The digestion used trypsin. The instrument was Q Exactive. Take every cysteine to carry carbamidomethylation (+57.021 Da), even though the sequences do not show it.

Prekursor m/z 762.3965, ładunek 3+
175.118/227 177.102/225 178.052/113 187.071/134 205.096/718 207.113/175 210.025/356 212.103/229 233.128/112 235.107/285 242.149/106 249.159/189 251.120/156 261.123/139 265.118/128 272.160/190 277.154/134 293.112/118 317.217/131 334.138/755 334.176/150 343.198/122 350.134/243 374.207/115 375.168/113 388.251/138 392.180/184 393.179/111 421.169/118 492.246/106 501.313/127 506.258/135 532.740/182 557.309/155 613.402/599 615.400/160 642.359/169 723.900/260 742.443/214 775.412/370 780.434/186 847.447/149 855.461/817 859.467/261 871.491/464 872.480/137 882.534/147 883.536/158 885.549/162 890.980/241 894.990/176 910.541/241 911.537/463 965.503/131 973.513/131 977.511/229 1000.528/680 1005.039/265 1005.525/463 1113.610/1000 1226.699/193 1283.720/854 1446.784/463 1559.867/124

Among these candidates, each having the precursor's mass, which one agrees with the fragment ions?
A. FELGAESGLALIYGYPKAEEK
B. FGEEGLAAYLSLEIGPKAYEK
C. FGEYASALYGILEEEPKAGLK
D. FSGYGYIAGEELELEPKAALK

Best fit: C
Ion matches (b and y): 2 for A, 3 for B, 19 for C and 1 for D.

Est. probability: 0.99
Fragment ions:
- 177.102: a(2)
- 187.071: int(GE)
- 205.096: b(2)
- 207.113: int(YA-CO)
- 235.107: int(YA)
- 242.149: int(AGL)
- 249.159: int(LY-CO)
- 265.118: int(EY-CO)
- 272.160: int(SAL)
- 277.154: int(LY)
- 293.112: int(EY)
- 317.217: y(3)
- 334.138: b(3)
- 334.176: int(LYG)
- 343.198: int(ASAL)
- 350.134: int(GEY)
- 388.251: y(4)
- 393.179: int(YASA)
- 421.169: int(GEYA)
- 557.309: y(10)^2
- 613.402: y(6)
- 642.359: y(12)^2
- 723.900: y(13)^2
- 742.443: y(7)
- 780.434: y(14)^2
- 859.467: y(16)^2
- 871.491: y(8)
- 894.990: y(17)^2
- 1000.528: y(9)
- 1113.610: y(10)
- 1226.699: y(11)
- 1283.720: y(12)
- 1446.784: y(13)
- 1559.867: y(14)